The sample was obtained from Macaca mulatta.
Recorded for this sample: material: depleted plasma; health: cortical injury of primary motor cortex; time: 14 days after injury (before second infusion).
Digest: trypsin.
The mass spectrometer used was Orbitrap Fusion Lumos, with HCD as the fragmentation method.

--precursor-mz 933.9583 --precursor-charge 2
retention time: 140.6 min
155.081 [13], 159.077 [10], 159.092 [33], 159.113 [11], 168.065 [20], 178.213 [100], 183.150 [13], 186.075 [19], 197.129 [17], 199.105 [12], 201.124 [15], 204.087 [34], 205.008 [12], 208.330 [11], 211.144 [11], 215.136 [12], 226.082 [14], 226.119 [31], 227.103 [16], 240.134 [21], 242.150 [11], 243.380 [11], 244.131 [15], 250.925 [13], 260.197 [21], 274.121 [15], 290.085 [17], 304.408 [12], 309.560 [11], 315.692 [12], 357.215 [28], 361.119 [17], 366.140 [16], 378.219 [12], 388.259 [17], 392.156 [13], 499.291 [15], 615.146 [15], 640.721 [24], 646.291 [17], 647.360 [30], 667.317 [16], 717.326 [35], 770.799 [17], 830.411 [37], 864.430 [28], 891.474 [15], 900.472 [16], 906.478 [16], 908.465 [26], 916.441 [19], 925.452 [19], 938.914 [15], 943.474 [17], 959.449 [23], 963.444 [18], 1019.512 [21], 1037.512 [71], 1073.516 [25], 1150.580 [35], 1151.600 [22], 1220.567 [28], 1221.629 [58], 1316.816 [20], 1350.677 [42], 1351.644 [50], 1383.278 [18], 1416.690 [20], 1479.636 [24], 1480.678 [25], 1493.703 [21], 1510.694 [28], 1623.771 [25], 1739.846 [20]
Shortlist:
1. KDLC(+57.02)EAIENFMQQLK, probability 0.99
PTMs: carbamidomethylation on C4
Molecular formula: C80H131N21O26S2
Theoretical neutral mass: 1865.9016 Da
Mass error: +0.3 ppm
Intensity explained: 45%
Cleavages seen: 10 of 14
Precursor neutral mass: 1865.902 Da
Stretches of unproven order: K1-D2, N9-F10, M11-Q12, L14-K15
Ions assigned: y8 1037.512; y10 1221.629; y11 1350.677; b7 830.411; y9 1150.580; b6 717.326; b2-H2O 226.119; y5 647.360; b3 357.215; y12 1510.694; b10 1220.567; y7 908.465; y13 1623.771; b12 1479.636; b8 959.449; y12-NH3 1493.703; y2 260.197; y8-H2O 1019.512; p-NH3++ 925.452; b5 646.291; y3 388.259; internal-C(+57.02)EA 361.119; y11-NH3++ 667.317; b2-NH3 227.103; y4-NH3 499.291; internal-LC(+57.02) 274.121; b2 244.131; internal-QL 242.150